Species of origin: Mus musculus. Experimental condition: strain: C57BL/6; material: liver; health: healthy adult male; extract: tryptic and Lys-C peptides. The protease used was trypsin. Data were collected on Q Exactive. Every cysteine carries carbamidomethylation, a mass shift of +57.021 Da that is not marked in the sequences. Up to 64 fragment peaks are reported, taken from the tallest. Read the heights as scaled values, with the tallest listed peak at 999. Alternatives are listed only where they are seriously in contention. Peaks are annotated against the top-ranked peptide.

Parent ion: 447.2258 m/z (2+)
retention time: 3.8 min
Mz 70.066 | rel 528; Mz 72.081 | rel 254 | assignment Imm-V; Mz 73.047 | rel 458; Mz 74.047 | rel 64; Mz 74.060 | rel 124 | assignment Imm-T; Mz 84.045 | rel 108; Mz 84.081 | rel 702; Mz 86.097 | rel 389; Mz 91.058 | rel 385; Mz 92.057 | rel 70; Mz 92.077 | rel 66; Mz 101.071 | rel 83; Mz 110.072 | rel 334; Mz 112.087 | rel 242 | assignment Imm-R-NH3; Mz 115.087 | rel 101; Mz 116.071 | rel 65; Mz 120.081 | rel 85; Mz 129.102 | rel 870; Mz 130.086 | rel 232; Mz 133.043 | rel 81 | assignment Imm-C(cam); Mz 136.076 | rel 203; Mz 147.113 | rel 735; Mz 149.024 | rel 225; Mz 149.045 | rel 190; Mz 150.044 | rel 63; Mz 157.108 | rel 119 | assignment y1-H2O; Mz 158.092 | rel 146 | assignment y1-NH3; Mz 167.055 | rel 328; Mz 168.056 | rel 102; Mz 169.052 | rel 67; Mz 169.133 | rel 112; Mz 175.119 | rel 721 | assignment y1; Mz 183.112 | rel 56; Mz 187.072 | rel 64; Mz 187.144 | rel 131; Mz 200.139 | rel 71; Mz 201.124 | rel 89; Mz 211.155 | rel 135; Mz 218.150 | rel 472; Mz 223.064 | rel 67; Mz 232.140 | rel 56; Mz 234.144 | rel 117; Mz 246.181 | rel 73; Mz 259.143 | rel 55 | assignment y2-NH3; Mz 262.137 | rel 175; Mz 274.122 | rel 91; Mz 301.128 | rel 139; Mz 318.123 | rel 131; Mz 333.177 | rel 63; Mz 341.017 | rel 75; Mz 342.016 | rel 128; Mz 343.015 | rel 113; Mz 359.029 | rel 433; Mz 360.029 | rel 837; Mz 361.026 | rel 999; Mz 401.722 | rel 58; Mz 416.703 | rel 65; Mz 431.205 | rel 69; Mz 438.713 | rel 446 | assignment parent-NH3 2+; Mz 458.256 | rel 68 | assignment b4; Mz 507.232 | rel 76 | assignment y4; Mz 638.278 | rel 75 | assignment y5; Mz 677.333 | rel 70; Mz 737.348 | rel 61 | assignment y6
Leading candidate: RVMACTR [90%]
Modified residues: only the fixed ones | Monoisotopic mass: 892.4371 Da | Cleavages seen: 5 of 6 | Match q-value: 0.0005 | Source protein: Mitochondrial amidoxime-reducing component 1 (Mtarc1, Q9CW42) | Position in protein: 269-275 | Observed mass: 892.437 Da | Order not shown by the fragments: C5-T6